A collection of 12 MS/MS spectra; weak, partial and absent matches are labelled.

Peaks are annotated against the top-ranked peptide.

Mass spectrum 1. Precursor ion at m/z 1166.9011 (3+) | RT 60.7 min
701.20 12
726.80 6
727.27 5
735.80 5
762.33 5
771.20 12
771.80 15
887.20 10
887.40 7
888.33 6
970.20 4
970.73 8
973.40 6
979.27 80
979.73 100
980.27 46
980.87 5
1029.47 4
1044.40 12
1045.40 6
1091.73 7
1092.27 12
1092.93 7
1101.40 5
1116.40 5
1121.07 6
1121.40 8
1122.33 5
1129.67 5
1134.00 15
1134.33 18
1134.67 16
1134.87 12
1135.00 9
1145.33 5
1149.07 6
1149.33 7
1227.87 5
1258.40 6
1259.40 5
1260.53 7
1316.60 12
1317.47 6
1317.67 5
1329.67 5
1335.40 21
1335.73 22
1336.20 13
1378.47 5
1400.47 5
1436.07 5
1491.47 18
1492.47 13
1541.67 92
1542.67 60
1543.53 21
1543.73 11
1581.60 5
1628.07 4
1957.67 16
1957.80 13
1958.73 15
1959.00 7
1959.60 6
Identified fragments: 701.20 -> y5, 887.20 -> y6 +W, 1029.47 -> y8 +AA, 1116.40 -> y9 +S, 1491.47 -> y12 +PDY, 1957.67 -> y17, 979.73 -> y17 2+, 1092.27 -> y20 2+ +PGA, 1149.33 -> y22 2+ +GG, 1227.87 -> y24 2+ +TG, 973.40 -> b5, 1316.60 -> b10, 735.80 -> b12 2+ +PG, 1541.67 -> b13 +A, 771.80 -> b13 2+, 1581.60 -> b28 2+, 1101.40 -> b20-H2O 2+, 1317.47 -> b10 13C, 1492.47 -> y12 13C, 1542.67 -> b13 13C
Candidates:
1. [TMTpro]-K[Glutaryl]QAQVATGGGPGAPPGSQPDYSAAWAEYYR - 40%

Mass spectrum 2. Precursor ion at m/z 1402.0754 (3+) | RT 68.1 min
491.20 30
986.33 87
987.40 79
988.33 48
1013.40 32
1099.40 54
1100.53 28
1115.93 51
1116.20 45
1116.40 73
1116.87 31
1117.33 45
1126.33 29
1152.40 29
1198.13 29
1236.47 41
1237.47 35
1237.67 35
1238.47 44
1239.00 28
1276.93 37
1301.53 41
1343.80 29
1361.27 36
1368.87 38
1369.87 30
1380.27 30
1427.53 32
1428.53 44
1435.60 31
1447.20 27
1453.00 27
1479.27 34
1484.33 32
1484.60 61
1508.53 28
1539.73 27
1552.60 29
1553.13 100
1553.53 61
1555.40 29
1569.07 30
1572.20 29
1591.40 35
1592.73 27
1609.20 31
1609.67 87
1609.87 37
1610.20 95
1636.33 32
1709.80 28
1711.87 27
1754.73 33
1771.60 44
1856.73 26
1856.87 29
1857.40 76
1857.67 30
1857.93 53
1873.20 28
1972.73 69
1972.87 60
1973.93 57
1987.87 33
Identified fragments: 986.33 -> y8, 1099.40 -> y9 +L, 1236.47 -> y10 +H, 1754.73 -> y14, 1972.73 -> y16 +AF, 1453.00 -> y21 2+, 1857.40 -> y25 2+, 1238.47 -> y25 3+, 1276.93 -> y26 3+ +D, 491.20 -> b2 +[TMTpro]-AD, 1116.40 -> b11 2+, 1152.40 -> b12 2+ +A, 1428.53 -> b16 2+, 1484.60 -> b17 2+ +L, 1553.13 -> b18 2+ +H, 1610.20 -> b19 2+ +L, 1301.53 -> b25 3+, 1100.53 -> y9 13C, 1237.47 -> y10 13C
Candidates:
1. [TMTpro]-ADNK[TMTpro]FN[Deamidated]K[TMTpro]EQQN[Deamidated]AFYEILHLPNLTEEQR - 30%
2. [TMTpro]-ADN[Deamidated]K[TMTpro]FNK[TMTpro]EQQN[Deamidated]AFYEILHLPNLTEEQR - 10%
3. [TMTpro]-ADNK[TMTpro]FNK[TMTpro]EQ[Deamidated]QN[Deamidated]AFYEILHLPNLTEEQR - 5%
4. [TMTpro]-ADNK[TMTpro]FNK[TMTpro]EQQ[Deamidated]N[Deamidated]AFYEILHLPNLTEEQR - 5%
Localization is not certain.

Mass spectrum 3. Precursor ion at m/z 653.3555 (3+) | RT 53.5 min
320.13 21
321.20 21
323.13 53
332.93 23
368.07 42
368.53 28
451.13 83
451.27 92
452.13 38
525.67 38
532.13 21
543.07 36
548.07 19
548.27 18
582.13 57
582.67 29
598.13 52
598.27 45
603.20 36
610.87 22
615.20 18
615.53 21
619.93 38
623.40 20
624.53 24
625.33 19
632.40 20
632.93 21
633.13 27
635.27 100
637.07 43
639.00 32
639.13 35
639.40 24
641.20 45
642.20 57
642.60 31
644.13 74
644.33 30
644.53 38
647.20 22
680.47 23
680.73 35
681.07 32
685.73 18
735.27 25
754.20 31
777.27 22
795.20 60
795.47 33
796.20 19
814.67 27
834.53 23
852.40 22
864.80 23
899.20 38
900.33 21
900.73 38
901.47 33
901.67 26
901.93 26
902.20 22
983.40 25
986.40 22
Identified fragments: 451.27 -> y1 +K[TMTpro], 598.13 -> y2 +F, 735.27 -> y3 +H, 525.67 -> y6 2+ +GEE, 582.13 -> y7 2+ +L, 795.20 -> b3 +[TMTpro]-FK[Succinyl]D, 548.07 -> b6 2+ +LGE, 680.73 -> b8 2+ +EH, 777.27 -> b3-H2O, 754.20 -> b9 2+ or y9 2+
Candidates:
1. [TMTpro]-FK[Succinyl]DLGEEHFK[TMTpro] - 90%
Matched intensity: 20%
Bonds covered: 6 of 9
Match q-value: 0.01

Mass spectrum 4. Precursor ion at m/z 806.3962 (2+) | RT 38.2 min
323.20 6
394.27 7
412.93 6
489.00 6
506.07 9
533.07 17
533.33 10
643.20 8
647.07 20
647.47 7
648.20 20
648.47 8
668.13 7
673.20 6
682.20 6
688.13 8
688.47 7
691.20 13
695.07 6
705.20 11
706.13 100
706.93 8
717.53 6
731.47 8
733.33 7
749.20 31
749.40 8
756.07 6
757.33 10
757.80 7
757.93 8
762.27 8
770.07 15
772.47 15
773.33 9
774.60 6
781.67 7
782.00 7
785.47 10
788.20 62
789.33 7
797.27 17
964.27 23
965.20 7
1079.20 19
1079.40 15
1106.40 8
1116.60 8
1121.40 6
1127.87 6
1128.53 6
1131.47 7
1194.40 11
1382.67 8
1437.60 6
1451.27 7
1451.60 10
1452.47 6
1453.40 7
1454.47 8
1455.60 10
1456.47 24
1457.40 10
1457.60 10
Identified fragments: 506.07 -> y4, 964.27 -> y7 +SK[Glutaryl]E, 1079.20 -> y8 +D, 1194.40 -> y9 +D, 533.07 -> b2 +[TMTpro]-ID, 648.20 -> b3 +D, 1106.40 -> b6 +SK[Glutaryl]E, 1437.60 -> b9 +AME, 797.27 -> prec-H2O 2+, 965.20 -> y7 13C
Candidates:
1. [TMTpro]-IDDSK[Glutaryl]EAMER - 35%

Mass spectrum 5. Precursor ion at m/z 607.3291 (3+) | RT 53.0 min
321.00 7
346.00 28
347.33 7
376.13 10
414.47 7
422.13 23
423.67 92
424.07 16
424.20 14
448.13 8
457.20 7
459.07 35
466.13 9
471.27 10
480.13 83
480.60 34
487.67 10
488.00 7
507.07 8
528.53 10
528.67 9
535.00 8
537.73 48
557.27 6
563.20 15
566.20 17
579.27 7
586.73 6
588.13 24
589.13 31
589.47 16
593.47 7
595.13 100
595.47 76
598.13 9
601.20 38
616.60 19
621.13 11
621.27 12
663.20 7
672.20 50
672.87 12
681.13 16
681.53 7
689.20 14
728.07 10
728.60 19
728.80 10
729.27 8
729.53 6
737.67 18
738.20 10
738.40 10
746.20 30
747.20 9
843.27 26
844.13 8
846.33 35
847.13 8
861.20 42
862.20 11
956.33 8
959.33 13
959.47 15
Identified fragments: 346.00 -> y3 +NGR, 459.07 -> y4 +I, 588.13 -> y5 +E, 689.20 -> y6 +T, 746.20 -> y7 +G, 861.20 -> y8 +D, 487.67 -> y9 2+ +L, 376.13 -> b1 +[TMTpro]-A, 846.33 -> b4 +LDK[Glutaryl], 423.67 -> b4 2+, 959.47 -> b5 +L, 480.13 -> b5 2+, 537.73 -> b6 2+ +D, 566.20 -> b7 2+ +G, 616.60 -> b8 2+ +T, 681.13 -> b9 2+ +E, 737.67 -> b10 2+ +I, 843.27 -> y8-H2O, 956.33 -> y9-H2O, 528.67 -> b6-H2O 2+, 557.27 -> b7-H2O 2+, 728.80 -> b10-H2O 2+, 672.20 -> b9-H2O 2+ or y6-NH3, 601.20 -> prec-H2O 3+, 747.20 -> y7 13C, 844.13 -> y8-H2O 13C, 862.20 -> y8 13C
Candidates:
1. [TMTpro]-ALDK[Glutaryl]LDGTEINGR - 85%
Matched intensity: 55%
Bonds covered: 8 of 12
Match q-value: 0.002

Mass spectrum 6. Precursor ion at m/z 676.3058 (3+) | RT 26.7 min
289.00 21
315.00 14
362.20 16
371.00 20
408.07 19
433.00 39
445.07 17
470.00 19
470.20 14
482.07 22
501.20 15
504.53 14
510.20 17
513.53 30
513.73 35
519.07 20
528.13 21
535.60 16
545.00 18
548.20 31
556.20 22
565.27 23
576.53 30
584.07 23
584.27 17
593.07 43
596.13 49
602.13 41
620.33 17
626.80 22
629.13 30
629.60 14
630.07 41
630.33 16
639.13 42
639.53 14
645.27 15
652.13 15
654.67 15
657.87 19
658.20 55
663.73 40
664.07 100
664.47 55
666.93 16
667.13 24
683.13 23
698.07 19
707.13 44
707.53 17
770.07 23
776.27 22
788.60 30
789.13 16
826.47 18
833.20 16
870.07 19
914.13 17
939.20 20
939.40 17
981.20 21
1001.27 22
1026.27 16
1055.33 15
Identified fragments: 289.00 -> y3 +GGR, 433.00 -> y5 +GS, 596.13 -> y6 +Y, 683.13 -> y7 +S, 770.07 -> y8 +S, 1001.27 -> y11 +SGS, 501.20 -> y11 2+, 654.67 -> y14 2+ +GYS, 833.20 -> y19 2+, 362.20 -> b1 +[TMTpro]-G, 776.27 -> b7, 939.40 -> b8 +Y, 1026.27 -> b9 +S, 629.13 -> b12 2+ +SGS, 826.47 -> b16 2+, 548.20 -> b10-H2O 2+, 620.33 -> b12-H2O 2+, 663.73 -> b13-H2O 2+, 707.13 -> b14-H2O 2+, 788.60 -> b15-H2O 2+
Candidates:
1. [TMTpro]-GSSS[Dehydrated]GGGYSSGSSSYGSGGR - 30%
2. [TMTpro]-GS[Dehydrated]SSGGGYSSGSSSYGSGGR - 30%
3. [TMTpro]-GSS[Dehydrated]SGGGYSSGSSSYGSGGR - 30%
Localization is not certain.

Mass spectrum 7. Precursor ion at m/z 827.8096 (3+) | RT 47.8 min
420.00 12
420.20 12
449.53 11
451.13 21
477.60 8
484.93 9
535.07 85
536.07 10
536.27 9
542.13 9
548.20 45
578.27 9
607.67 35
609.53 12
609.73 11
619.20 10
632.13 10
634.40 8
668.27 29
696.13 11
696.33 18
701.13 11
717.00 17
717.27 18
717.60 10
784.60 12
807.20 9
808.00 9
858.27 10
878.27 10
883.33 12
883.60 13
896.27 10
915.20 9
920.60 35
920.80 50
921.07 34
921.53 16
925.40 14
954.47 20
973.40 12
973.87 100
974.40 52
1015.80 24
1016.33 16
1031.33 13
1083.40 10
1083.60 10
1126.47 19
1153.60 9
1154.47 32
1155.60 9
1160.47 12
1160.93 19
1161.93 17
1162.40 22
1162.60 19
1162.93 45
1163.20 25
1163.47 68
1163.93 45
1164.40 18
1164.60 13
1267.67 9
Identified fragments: 451.13 -> y1 +K[TMTpro], 883.60 -> y2 +K[TMTpro], 954.47 -> y3 +A, 1083.60 -> y4 +E, 1154.47 -> y5 +A, 1267.67 -> y6 +L, 634.40 -> y6 2+, 925.40 -> y12 2+, 973.87 -> y13 2+ +P, 1031.33 -> y14 2+ +D, 420.20 -> b1 +[TMTpro]-D, 535.07 -> b2 +D, 632.13 -> b3 +P, 701.13 -> b4 +S[Dehydrated], 607.67 -> b9 2+, 1015.80 -> b14 2+, 542.13 -> b8-H2O 2+ or y4 2+, 536.07 -> b2 13C, 1155.60 -> y5 13C
Candidates:
1. [TMTpro]-DDPS[Dehydrated]QSANLLAEAK[TMTpro]K[TMTpro] - 45%
2. [TMTpro]-DDPSQS[Dehydrated]ANLLAEAK[TMTpro]K[TMTpro] - 40%
Localization is not certain.

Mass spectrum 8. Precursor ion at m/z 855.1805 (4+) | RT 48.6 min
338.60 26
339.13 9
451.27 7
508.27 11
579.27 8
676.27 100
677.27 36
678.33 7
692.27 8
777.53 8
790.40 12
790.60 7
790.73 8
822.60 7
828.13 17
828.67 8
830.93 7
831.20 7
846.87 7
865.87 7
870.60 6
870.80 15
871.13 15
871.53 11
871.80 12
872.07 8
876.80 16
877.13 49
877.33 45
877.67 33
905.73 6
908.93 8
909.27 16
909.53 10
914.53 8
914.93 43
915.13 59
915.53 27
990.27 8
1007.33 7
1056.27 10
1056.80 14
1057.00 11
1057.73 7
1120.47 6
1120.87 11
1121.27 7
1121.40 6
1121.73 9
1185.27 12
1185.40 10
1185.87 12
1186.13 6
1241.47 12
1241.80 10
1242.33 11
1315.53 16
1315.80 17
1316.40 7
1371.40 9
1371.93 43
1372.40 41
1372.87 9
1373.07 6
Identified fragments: 451.27 -> y1 +K[TMTpro], 508.27 -> y2 +G, 579.27 -> y3 +A, 676.27 -> y4 +P, 870.80 -> b15 2+, 1007.33 -> b18 2+ +N[Deamidated]GT, 1056.80 -> b19 2+ +V, 1120.87 -> b20 2+ +Q, 1185.27 -> b21 2+ +E, 1241.47 -> b22 2+ +I, 1315.53 -> b23 2+ +M[Oxidation], 1371.93 -> b24 2+ +I, 677.27 -> y4 13C
Candidates:
1. [TMTpro]-GGPPGQFHDNAN[Deamidated]GGQN[Deamidated]GTVQEIM[Oxidation]IPAGK[TMTpro] - 20%
2. [TMTpro]-GGPPGQFHDN[Deamidated]AN[Deamidated]GGQNGTVQEIM[Oxidation]IPAGK[TMTpro] - 20%
3. [TMTpro]-GGPPGQFHDN[Deamidated]ANGGQN[Deamidated]GTVQEIM[Oxidation]IPAGK[TMTpro] - 10%
4. [TMTpro]-GGPPGQ[Deamidated]FHDNAN[Deamidated]GGQNGTVQEIM[Oxidation]IPAGK[TMTpro] - 10%
Localization is not certain.

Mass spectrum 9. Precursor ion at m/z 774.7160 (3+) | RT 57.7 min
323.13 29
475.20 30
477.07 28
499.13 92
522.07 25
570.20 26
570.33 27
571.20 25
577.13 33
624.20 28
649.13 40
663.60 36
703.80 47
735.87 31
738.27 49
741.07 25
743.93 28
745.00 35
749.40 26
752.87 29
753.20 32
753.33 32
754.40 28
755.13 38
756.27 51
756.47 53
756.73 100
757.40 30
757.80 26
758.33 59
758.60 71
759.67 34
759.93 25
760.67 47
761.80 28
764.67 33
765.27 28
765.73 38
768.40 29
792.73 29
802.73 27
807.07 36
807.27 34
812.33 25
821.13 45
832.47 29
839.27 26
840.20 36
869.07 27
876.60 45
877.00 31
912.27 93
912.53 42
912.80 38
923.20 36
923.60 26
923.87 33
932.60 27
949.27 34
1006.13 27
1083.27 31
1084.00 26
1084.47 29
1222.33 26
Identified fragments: 499.13 -> y5, 570.33 -> y6 +A, 821.13 -> y9 +GGH, 949.27 -> y11 +GA, 475.20 -> y11 2+, 577.13 -> y13 2+ +FG, 649.13 -> y15 2+ +GS, 758.60 -> y17 2+ +FA, 932.60 -> y21 2+, 807.07 -> b6, 876.60 -> b17 2+, 912.27 -> b18 2+ +A, 749.40 -> y17-H2O 2+, 792.73 -> y18-H2O 2+
Candidates:
1. [TMTpro]-GN[Ammonia-loss]FGGSFAGSFGGAGGHAPGVAR - 65%

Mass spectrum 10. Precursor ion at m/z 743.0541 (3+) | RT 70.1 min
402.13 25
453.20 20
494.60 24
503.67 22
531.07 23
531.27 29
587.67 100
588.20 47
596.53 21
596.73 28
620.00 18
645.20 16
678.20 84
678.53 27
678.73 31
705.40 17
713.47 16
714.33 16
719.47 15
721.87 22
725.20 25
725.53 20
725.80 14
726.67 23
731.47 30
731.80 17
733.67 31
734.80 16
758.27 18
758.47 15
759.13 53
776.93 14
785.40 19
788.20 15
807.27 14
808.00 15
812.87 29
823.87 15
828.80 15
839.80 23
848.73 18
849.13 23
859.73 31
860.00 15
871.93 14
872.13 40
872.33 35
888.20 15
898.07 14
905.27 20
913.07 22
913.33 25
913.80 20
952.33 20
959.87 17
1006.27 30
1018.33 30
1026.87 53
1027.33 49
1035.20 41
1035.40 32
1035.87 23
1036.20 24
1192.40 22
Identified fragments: 645.20 -> y5, 759.13 -> y6 +N, 872.13 -> y7 +I, 1035.20 -> y8 +Y, 758.27 -> b4, 905.27 -> b5 +F, 1006.27 -> b6 +T, 1192.40 -> b7 +W, 596.73 -> b7 2+, 678.20 -> b8 2+ +Y, 1026.87 -> b14 2+, 587.67 -> b7-H2O 2+, 402.13 -> y3 or b1, 531.07 -> y4 or b2, 848.73 -> y13 2+ or b11 2+, 913.33 -> y14 2+ or b12 2+
Candidates:
1. [TMTpro]-PEVQFTWYINNEQVR - 99%
Matched intensity: 36%
Bonds covered: 8 of 14
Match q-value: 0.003

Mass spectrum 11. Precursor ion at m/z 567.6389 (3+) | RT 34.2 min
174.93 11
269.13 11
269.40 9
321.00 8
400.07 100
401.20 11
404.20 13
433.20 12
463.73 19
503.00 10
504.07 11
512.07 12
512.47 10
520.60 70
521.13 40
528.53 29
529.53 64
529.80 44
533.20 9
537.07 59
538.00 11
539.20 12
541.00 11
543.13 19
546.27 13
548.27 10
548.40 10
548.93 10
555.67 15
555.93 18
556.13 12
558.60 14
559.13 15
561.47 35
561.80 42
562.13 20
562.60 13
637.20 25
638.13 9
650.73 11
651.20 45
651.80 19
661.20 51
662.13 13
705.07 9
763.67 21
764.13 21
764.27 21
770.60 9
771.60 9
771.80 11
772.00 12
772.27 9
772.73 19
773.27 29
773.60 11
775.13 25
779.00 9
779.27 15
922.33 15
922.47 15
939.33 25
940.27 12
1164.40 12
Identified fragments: 174.93 -> y1 +R, 400.07 -> y3 +PQ, 537.07 -> y4 +H, 269.13 -> y4 2+, 779.27 -> y5 +K[Glutaryl], 463.73 -> y6 2+ +F, 520.60 -> y7 2+ +N, 433.20 -> b1 +[TMTpro]-Q, 546.27 -> b2 +L, 661.20 -> b3 +D, 775.13 -> b4 +N, 922.47 -> b5 +F, 1164.40 -> b6 +K[Glutaryl], 651.20 -> b7 2+ +H, 763.67 -> b9 2+ +PQ, 561.80 -> prec-H2O 3+, 401.20 -> y3 13C, 538.00 -> y4 13C, 662.13 -> b3 13C
Candidates:
1. [TMTpro]-QLDNFK[Glutaryl]HPQR - 90%
Matched intensity: 42%
Bonds covered: 8 of 9
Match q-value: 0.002

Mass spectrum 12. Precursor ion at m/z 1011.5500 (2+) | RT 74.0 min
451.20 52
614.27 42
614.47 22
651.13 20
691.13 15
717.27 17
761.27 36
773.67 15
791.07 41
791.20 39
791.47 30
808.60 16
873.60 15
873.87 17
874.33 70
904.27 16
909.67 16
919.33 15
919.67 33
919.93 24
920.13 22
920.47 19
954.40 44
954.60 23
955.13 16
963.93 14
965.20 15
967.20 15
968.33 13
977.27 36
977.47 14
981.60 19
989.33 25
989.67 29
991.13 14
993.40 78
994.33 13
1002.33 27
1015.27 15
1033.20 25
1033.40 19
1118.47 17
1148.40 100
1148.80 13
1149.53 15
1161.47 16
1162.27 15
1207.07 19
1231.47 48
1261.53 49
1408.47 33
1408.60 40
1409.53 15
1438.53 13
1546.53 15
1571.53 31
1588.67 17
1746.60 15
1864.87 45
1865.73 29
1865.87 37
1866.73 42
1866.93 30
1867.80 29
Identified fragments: 451.20 -> y1 +K[TMTpro], 614.27 -> y2 +Y, 761.27 -> y3 +F, 874.33 -> y4 +L, 989.33 -> y5 +D, 1118.47 -> y6 +E, 1231.47 -> y7 +L, 1588.67 -> y9 +K[Glutaryl]D, 791.20 -> b3 +[TMTpro]-EK[Glutaryl]D, 904.27 -> b4 +L, 1033.40 -> b5 +E, 1148.40 -> b6 +D, 1261.53 -> b7 +L, 1408.60 -> b8 +F, 1571.53 -> b9 +Y, 1015.27 -> b5-H2O, 1002.33 -> prec-H2O 2+, 1409.53 -> b8 13C
Candidates:
1. [TMTpro]-EK[Glutaryl]DLEDLFYK[TMTpro] - 90%
Matched intensity: 38%
Bonds covered: 8 of 9
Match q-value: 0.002

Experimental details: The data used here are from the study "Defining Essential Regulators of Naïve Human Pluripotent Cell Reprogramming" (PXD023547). Species: Homo sapiens. The study identifies regulators of human primed-to-naïve pluripotent stem cell reprogramming using a genome-wide CRISPR screen. The mass spectrometry part uses qPLEX-RIME to compare chromatin-bound interactors of the PRC1.3 subunit PCGF3 in primed cells, primed cells after 48 hours in 5i/L/A reprogramming medium, naïve cells and primed cells lacking PCGF3/5, multiplexed with TMT 16-plex. Dual cross-linking (DSG, formaldehyde), feeder depletion, nuclear chromatin sonication, anti-PCGF3+5 immunoprecipitation, on-bead trypsin digestion, TMT 16-plex labelling (qPLEX-RIME), Orbitrap Fusion Lumos LC-MS/MS; processed in Proteome Discoverer. Recorded for this sample: material: pluripotent stem cell chromatin; extract: anti-PCGF3+5 chromatin immunoprecipitation (RIME). enzyme=trypsin. Setup: Orbitrap Fusion Lumos, CID. Fragment tolerance: 0.5 m/z.